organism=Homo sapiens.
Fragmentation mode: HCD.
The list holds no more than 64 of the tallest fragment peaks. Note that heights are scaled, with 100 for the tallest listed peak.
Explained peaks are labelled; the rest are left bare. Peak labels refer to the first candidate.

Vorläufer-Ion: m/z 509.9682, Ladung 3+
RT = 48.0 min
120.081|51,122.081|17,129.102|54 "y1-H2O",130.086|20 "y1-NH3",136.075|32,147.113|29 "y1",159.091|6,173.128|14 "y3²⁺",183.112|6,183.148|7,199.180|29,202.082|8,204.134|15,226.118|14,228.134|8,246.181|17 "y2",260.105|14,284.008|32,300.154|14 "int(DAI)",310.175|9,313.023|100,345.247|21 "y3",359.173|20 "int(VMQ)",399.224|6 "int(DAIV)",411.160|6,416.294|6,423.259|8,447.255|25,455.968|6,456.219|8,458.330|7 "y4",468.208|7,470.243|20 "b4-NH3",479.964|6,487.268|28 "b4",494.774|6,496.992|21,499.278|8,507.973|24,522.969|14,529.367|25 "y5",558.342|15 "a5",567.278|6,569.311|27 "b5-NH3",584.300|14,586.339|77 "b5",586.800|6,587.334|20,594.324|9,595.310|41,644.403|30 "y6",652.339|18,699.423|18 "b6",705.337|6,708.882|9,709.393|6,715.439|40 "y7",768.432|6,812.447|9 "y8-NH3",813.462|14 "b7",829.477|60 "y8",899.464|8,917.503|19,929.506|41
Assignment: KVMQVLNADAIVVK, 99%
Molecular formula: C68H122N18O19S
Theoretical neutral mass: 1526.8854 Da
Share of listed intensity explained: 45%
Organism: Homo sapiens
Measured neutral mass: 1526.883 Da
Order taken from the database: K1-Q4